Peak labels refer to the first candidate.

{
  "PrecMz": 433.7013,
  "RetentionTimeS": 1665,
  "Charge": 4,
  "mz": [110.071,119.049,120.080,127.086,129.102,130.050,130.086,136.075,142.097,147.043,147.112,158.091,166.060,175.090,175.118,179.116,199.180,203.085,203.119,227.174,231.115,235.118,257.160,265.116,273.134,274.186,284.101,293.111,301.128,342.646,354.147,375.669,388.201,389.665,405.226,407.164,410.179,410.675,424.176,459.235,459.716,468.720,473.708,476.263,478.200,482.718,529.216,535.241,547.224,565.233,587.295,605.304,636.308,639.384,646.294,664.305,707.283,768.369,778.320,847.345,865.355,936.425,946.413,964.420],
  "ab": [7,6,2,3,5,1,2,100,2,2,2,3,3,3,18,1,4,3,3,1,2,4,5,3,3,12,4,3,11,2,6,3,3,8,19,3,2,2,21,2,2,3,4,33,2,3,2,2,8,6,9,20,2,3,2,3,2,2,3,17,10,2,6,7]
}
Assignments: 110.071 imm. H, 136.075 imm. Y, 158.091 y1-NH3+, 175.090 internal AM-CO, 175.118 y1+, 203.085 internal AM, 203.119 y3++, 231.115 internal MV, 235.118 internal HP, 257.160 y2-NH3+, 265.116 internal YE-CO, 273.134 a2+, 274.186 y2+, 293.111 internal YE, 301.128 b2+, 354.147 b6++, 388.201 y3-NH3+, 389.665 b7++, 405.226 y3+, 407.164 internal PHGD, 424.176 b8-H2O++, 459.235 y4-NH3+, 473.708 b9-H2O++, 476.263 y4+, 478.200 internal PHGDA, 482.718 b9++, 535.241 b4+, 565.233 internal PHGDAS, 587.295 y5-H2O+, 605.304 y5+, 707.283 b6+, 768.369 y6+, 778.320 b7+, 847.345 b8-H2O+, 865.355 b8+, 936.425 a9+, 946.413 b9-H2O+, 964.420 b9+
Candidates:
* YHPHGDASVYEAMVR [99%]
Modifications: none
Chemical formula: C76H110N22O23S
Theoretical neutral mass: 1730.7835 Da
Precursor error: -4.3 ppm
Bonds covered: 11 of 14
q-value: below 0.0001

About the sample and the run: The peptides come from proteins digested with trypsin. The fragmentation method was HCD, and the measurements were made on Orbitrap Exploris 480.